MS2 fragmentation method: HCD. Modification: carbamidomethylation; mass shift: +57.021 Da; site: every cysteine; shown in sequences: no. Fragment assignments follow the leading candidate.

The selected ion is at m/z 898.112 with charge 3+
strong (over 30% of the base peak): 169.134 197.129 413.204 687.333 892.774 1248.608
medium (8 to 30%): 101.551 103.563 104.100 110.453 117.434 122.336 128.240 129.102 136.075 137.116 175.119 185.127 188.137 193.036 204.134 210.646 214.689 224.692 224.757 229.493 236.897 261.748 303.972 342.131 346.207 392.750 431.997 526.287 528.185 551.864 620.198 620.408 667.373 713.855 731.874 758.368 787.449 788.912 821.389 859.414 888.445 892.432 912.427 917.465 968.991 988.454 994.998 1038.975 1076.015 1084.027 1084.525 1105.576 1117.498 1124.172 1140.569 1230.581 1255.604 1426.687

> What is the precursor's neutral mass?
The m/z less the proton mass (1.00728), all multiplied by 3, is 2691.314 Da.

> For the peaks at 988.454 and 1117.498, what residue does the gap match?
They sit 129.044 apart, and that matches glutamate (E) (residue mass 129.043).

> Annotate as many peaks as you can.
y_1-H2O at 129.102, a_2 at 169.134, b_2 at 197.129, PED internal at 342.131, y_3 at 346.207, b_4 at 413.204, b_5 at 526.287, y_6 at 687.333, y_13++ at 713.855, b_13++ at 731.874, y_7 at 758.368, y_8 at 859.414, p-NH3+++ at 892.432, p-NH3+++ M+1 at 892.774, b_8 at 912.427, b_16++ at 917.465, y_9 at 988.454, b_18-NH3++ at 994.998, y_19++ at 1084.027, y_19++ M+1 at 1084.525, y_10 at 1117.498, y_20++ at 1140.569, y_11 at 1230.581, y_22++ at 1248.608, y_13 at 1426.687

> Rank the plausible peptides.
PVSEIQEEKPEPVLEETAPEDAQK
Reliability: 99%

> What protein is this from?
Ras GTPase-activating protein-binding protein 1 (G3BP1, Q13283), residues 206 to 229.

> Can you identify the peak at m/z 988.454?
For m/z 988.454, the assignment is y_9: the last 9 residues (ETAPEDAQK), charge 1+.